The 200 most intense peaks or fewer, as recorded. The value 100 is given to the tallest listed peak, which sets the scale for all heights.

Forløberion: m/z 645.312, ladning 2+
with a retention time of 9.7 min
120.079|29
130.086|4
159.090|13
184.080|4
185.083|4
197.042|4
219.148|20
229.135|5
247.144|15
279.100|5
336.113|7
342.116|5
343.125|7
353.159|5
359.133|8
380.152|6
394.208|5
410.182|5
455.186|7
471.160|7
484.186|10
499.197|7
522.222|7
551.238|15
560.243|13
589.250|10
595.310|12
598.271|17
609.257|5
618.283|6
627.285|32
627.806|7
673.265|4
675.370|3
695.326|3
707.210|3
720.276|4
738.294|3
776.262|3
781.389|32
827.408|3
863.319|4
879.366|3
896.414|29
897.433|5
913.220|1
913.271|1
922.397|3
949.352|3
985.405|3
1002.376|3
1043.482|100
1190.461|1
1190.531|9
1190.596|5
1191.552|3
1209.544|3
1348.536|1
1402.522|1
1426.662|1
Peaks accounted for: 595.310 y5, 781.389 y6, 896.414 y7, 1043.482 y8, 247.144 b2, 394.208 b3, 695.326 b5, 130.086 y1-NH3, 229.135 b2-H2O, 219.148 a2, 279.100 int(DY), 359.133 int(DWG), 120.079 imm. F, 159.090 imm. W
Putative peptide: VFFDWGDYLK
Confidence in the match: 99%
Modifications: none; Monoisotopic mass: 1288.6128 Da; Cleavages seen: 4 of 9; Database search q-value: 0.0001; Measured neutral mass: 1288.609 Da; Stretches of unproven order: V1-F2, G6-K10

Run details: Recorded for this sample: organism: Physcomitrella patens. The digest was prepared with trypsin. What were the spectra measured on? TripleTOF 5600.